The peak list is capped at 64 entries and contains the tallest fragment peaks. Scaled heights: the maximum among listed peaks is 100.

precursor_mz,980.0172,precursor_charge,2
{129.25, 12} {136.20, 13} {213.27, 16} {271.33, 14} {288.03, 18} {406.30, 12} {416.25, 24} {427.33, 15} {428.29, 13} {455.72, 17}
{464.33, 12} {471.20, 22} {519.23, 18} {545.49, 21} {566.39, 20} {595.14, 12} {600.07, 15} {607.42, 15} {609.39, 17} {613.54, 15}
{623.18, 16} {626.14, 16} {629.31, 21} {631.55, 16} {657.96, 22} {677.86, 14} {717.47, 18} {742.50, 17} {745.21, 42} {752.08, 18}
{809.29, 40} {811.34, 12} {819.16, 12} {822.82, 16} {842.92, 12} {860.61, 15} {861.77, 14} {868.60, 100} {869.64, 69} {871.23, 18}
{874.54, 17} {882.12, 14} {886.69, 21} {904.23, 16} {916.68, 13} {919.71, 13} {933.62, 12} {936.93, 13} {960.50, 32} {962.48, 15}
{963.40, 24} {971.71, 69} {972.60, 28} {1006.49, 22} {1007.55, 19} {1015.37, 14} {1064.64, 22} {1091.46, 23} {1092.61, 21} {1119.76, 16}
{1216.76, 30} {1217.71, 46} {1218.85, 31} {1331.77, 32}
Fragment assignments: 288.03 [y2 +LR], 416.25 [y3 +Q], 545.49 [y4 +E], 868.60 [y7 +PLL], 1119.76 [y9 +NH], 1216.76 [y10 +P], 745.21 [y13^2 +SAN], 809.29 [y14^2 +E], 213.27 [b2 +VL], 471.20 [b4 +EE], 629.31 [b6 +SA], 1091.46 [b10], 869.64 [y7 M+1]
Candidate: VLEESANPNHPLLEQLR
Match confidence: high, 99%
Modified residues: none
Chemical formula: C85H139N25O28
Cleavages seen: 10 of 16
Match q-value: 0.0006
Protein's organism: Methylorubrum extorquens
Neutral mass: 1958.020 Da

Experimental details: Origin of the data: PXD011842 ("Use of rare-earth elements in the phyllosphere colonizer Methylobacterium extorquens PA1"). Species sampled: Methylorubrum extorquens PA1. Experimental condition: strain: PA1; material: bacterial cells. Proteolysis: trypsin. MS2 spectra: HCD, acquired on Orbitrap Fusion. Fragments were measured at unit resolution, so match them within 0.5 m/z.